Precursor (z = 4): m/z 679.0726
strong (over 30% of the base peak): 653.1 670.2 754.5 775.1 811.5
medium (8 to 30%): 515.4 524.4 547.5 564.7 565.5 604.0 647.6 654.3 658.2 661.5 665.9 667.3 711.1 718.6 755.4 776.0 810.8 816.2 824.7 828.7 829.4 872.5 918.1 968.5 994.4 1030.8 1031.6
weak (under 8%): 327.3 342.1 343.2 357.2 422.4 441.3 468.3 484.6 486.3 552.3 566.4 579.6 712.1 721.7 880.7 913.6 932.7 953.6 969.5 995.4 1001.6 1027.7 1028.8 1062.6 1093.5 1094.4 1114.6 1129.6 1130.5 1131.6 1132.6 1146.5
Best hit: HGEEVTPEDVLSAAM[Oxidation]YPDVFAHFK[Label:13C(6)15N(2)], probability 0.90
Chemical formula: C116[13C]6H177N27[15N]2O39S
Monoisotopic mass: 2712.2621 Da
Error: -0.3 ppm
Share of listed intensity explained: 35%
Cleavages seen: 10 of 23
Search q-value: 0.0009
Protein match: Pyruvate carboxylase, mitochondrial (PC, P11498)
Position in protein: 998-1021
Protein's organism: Homo sapiens
Precursor neutral mass: 2712.261 Da
Identified fragments:
- 754.5: y13 2+
- 653.1: b6
- 810.8: y14 2+
- 711.1: y12 2+
- 547.5: b10 2+
- 654.3: b6 M+1
- 604.0: b11 2+
- 718.6: b14 2+
- 647.6: b12 2+
- 968.5: y8
- 918.1: y16 2+
- 1030.8: y18 2+
- 994.4: b9
- 552.3: b5
- 969.5: y8 M+1
- 1093.5: b10
- 327.3: b6 2+
- 995.4: b9 M+1
- 1131.6: y9
- 1094.4: b10 M+1
- 1132.6: y9 M+1

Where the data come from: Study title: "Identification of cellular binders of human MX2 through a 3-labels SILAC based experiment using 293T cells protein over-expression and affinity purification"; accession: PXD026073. Taxonomy: Homo sapiens. The sample: strain: 293T; material: cell lysate; extract: streptavidin affinity purification. Digestion was done with trypsin. Spectra from LTQ Orbitrap Velos. Fragments were measured at unit resolution, so match them within 0.5 m/z.